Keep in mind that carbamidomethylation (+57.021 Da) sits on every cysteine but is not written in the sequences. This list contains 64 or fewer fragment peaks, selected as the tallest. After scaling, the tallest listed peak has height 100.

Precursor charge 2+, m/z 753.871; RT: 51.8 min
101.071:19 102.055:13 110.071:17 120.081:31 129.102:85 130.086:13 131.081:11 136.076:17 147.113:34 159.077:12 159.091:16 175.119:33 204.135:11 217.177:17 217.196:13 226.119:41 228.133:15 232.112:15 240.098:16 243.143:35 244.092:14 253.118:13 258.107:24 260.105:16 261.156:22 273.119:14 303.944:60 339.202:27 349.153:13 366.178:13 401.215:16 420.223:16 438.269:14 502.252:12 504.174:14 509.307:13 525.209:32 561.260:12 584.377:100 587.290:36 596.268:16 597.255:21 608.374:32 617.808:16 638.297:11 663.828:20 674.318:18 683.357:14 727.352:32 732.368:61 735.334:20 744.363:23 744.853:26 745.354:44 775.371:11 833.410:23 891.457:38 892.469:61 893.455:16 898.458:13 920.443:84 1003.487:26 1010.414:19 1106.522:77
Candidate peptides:
  SANKWSTPSGASWK (prob. 99%)
Elemental formula: C67H99N19O21
Matched intensity: 37%
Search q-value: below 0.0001
Protein: Peroxisomal bifunctional enzyme (Ehhadh, Q9DBM2)
Protein positions: 275-288
Protein's organism: Mus musculus
Neutral mass: 1505.727 Da
Order not shown by the fragments: S1-A2, P8-A11, S12-W13
Peak assignments: [(147.11, "y1"), (420.22, "y3"), (732.37, "y7"), (833.41, "y8"), (920.44, "y9"), (1106.52, "y10"), (617.81, "y11++"), (159.08, "b2"), (273.12, "b3"), (401.22, "b4"), (587.29, "b5"), (674.32, "b6"), (775.37, "b7"), (129.10, "y1-H2O"), (130.09, "y1-NH3"), (131.08, "a2"), (744.85, "p-H2O++"), (745.35, "p-NH3++"), (159.09, "W immonium")]

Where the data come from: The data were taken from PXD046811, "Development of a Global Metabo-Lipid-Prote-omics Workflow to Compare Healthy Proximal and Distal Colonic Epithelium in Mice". Organism of origin: Mus musculus. Sample conditions: genotype: wild type; health: healthy. Protein digestion was performed with trypsin. For these measurements the instrument was Q Exactive HF-X and fragmentation was done by HCD.